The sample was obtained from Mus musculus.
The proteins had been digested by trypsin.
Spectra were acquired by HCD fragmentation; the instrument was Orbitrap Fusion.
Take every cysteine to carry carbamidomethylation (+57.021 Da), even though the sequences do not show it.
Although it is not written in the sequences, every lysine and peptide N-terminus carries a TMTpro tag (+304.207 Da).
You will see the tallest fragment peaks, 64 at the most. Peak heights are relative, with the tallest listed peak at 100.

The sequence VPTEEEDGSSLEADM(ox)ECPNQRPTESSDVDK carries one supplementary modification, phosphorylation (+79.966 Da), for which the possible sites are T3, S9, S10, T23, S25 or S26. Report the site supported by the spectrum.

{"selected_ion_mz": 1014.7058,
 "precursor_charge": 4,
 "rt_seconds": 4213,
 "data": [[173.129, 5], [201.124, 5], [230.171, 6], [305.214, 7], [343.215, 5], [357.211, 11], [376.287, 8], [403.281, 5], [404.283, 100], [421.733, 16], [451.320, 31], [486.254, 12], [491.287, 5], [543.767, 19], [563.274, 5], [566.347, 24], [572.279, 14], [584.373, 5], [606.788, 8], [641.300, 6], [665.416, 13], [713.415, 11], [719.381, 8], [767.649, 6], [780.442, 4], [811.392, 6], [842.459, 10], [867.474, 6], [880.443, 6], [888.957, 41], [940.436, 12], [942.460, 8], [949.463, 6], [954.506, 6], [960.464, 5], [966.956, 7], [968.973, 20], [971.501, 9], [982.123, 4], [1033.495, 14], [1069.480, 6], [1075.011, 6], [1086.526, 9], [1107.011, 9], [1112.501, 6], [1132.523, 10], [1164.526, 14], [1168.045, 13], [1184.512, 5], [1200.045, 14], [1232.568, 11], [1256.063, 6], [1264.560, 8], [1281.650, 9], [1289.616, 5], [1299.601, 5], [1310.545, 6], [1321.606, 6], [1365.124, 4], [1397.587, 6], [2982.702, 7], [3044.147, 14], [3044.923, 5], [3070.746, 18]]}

T3 accounts for b4 at 811.392, b5 at 940.436 and b6 at 1069.480, which S9 cannot do. Agreement with b4 at 811.392, b5 at 940.436 and b6 at 1069.480 is found for T3 but not for S10. Putting the modification on T3 matches y13++ at 888.957, y14++ at 968.973 and y18++ at 1200.045; putting it on T23 does not. The modification resides on T3; written in full, VPT(ph)EEEDGSSLEADM(ox)ECPNQRPTESSDVDK.

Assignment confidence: confident
Peak annotations:
173.129 internal-SL-CO
201.124 internal-SL
305.214 intact tag
376.287 a1
404.283 b1
451.320 y1
566.347 y2
584.373 b3-H3PO4
665.416 y3
713.415 b4-H3PO4
719.381 y10++
780.442 y4
811.392 b4
842.459 b5-H3PO4
867.474 y5
880.443 y13-NH3++
888.957 y13++
940.436 b5
954.506 y6
960.464 y14-NH3++
968.973 y14++
971.501 b6-H3PO4
1033.495 y15++
1069.480 b6
1075.011 y16-CH4SO++
1086.526 b7-H3PO4
1107.011 y16++
1132.523 y17-CH4SO++
1164.526 y17++
1168.045 y18-CH4SO++
1184.512 b7
1200.045 y18++
1232.568 y19-CH4SO++
1256.063 y19-NH3++
1264.560 y19++
1281.650 y9
1310.545 b9-H2O
1397.587 b10-H2O